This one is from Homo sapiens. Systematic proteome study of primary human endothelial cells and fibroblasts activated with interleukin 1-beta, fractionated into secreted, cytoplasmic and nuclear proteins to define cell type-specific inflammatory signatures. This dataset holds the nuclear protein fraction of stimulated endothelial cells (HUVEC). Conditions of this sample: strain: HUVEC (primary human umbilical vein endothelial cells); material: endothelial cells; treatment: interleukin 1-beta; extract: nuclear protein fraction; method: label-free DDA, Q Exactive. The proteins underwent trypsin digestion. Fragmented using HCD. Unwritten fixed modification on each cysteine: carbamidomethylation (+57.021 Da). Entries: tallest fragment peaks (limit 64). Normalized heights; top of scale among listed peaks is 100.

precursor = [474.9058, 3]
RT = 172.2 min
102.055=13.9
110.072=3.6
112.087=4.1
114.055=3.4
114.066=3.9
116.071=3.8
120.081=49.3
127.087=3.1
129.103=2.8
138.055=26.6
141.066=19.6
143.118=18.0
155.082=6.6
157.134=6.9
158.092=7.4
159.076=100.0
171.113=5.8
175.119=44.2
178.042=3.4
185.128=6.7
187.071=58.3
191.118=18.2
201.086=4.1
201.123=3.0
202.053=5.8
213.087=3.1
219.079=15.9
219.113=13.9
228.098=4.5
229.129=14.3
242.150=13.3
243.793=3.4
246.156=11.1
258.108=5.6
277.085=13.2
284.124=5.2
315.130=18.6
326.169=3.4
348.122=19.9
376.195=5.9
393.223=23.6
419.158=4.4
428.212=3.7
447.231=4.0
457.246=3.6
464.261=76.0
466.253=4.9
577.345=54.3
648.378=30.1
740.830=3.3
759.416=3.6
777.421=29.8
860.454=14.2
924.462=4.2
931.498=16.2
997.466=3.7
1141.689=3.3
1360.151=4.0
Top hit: DAAGIAM[+15.9949]EAIAFAR
Estimated confidence: 99%
Monoisotopic mass: 1421.6973 Da; Mass error: -1.2 ppm; Bonds covered: 12 of 13; Source protein: Signal recognition particle receptor subunit alpha (SRPRA, P08240); Organism: Homo sapiens; Order not shown by the fragments: D1-A2
Peak identities: 102.055 Imm-E, 112.087 Imm-R-NH3, 120.081 Imm-F, 143.118 internal GI-CO, 157.134 internal IA-CO, 158.092 y1-NH3, 159.076 a2, 171.113 internal GI, 175.119 y1, 185.128 internal IA, 187.071 b2, 191.118 internal AF-CO, 201.086 internal EA, 219.079 internal AM[+15.9949], 219.113 internal AF, 229.129 y2-NH3, 242.150 internal AGI, 246.156 y2, 258.108 b3, 277.085 internal M[+15.9949]E, 315.130 b4, 348.122 internal AM[+15.9949]E, 376.195 y3-NH3, 393.223 y3, 419.158 internal AM[+15.9949]EA, 428.212 b5, 447.231 y4-NH3, 464.261 y4, 577.345 y5, 648.378 y6, 759.416 y7-H2O, 777.421 y7, 924.462 y8, 931.498 y9-CH4SO